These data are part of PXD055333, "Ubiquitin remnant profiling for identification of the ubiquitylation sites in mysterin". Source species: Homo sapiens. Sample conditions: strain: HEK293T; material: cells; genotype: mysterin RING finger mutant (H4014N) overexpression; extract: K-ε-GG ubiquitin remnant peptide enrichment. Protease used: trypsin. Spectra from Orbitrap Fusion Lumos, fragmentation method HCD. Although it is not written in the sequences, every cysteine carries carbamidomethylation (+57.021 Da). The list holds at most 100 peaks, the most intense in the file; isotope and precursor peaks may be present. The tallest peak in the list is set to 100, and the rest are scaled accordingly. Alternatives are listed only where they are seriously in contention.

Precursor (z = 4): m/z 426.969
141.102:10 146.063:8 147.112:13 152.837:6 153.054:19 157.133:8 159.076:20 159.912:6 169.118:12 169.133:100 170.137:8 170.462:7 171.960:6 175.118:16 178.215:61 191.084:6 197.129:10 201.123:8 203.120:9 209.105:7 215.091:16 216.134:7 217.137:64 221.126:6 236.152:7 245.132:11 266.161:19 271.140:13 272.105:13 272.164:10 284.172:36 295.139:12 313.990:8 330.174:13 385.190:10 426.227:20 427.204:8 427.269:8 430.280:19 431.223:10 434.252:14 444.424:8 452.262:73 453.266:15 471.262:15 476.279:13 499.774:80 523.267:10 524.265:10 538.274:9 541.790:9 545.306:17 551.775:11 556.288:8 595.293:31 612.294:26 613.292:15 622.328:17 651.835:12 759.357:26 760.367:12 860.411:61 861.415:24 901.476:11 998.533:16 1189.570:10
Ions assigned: 147.11 -> y1; 284.17 -> y2; 452.26 -> y4; 612.29 -> y5; 759.36 -> y6; 860.41 -> y7; 551.78 -> y8²⁺; 1189.57 -> y9; 595.29 -> y9²⁺; 651.84 -> y10²⁺; 245.13 -> b2; 266.16 -> y2-H2O; 434.25 -> y4-H2O; 385.19 -> b4-H2O; 217.14 -> a2; 431.22 -> SK[GG]T internal; 453.27 -> y4+i; 613.29 -> y5+i; 861.42 -> y7+i
Top candidate: LMSAISK[GG]TFCPAHK
Probability correct: 99%
Other contenders: none
Formula: C74H121N21O21S2
Calculated mass: 1703.8487 Da
Bond coverage: 10 of 13
Protein match: Fatty acid synthase (FASN, P49327)
Species: Homo sapiens
Residues whose order the peaks leave open: L1-M2, S3-A4, P11-A12